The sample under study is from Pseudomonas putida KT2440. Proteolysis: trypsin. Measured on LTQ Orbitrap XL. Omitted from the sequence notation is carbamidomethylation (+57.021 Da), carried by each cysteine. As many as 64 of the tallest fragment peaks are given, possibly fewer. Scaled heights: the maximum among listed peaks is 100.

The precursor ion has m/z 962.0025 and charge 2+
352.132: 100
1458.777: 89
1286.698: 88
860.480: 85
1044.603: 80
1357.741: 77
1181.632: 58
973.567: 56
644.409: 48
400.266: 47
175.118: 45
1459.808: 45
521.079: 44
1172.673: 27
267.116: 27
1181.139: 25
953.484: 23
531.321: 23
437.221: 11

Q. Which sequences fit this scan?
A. YMGLTANQAITDIKLDR
Reliability: very high, 99%
Other candidates: -

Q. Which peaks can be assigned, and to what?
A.
175.118,y1+
531.321,y4+
644.409,y5+
860.480,y7+
973.567,y8+
1044.603,y9+
1286.698,y11+
1357.741,y12+
1458.777,y13+
352.132,b3+
267.116,a2+
953.484,precursor-NH3++

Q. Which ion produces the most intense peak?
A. The annotation at m/z 352.132 is b3+, which stands for the first 3 residues (YMG), charge 1+.